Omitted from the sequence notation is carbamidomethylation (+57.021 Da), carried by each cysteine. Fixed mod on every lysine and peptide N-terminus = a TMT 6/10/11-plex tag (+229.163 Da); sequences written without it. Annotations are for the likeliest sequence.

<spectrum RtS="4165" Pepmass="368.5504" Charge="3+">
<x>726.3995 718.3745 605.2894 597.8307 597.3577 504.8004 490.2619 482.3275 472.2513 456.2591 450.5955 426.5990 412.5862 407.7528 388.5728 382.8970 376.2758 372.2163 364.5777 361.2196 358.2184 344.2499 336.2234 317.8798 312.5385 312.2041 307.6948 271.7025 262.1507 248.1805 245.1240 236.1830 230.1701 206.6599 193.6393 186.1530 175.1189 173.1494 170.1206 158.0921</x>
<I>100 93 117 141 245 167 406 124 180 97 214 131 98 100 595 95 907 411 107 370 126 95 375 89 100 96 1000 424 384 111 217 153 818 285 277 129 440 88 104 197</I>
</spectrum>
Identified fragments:
m/z 175.12: y1
m/z 262.15: y2
m/z 361.22: y3
m/z 490.26: y4
m/z 605.29: y5
m/z 718.37: y6
m/z 193.64: b1 2+
m/z 307.69: b3 2+
m/z 372.22: b4 2+
m/z 158.09: y1-NH3
m/z 245.12: y2-NH3
m/z 472.25: y4-H2O
m/z 482.33: b2-NH3
m/z 597.36: b3-NH3
m/z 726.40: b4-NH3
m/z 456.26: b6-H2O 2+
m/z 230.17: tag ion
Matches:
  RLDEVSR [99%]
Modified residues: only the fixed ones
Calculated monoisotopic mass: 1102.6298 Da
Explained intensity: 54%
Backbone bonds with an ion: 6 of 6
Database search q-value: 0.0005
Protein match: Ribosome-binding protein 1 (RRBP1, Q9P2E9)
Residues: 883-889
Organism: Homo sapiens
Precursor neutral mass: 1102.629 Da

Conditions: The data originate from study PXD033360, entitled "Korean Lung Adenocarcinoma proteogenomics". Organism: Homo sapiens. The digestion used trypsin. Run on Q Exactive, fragmented with HCD.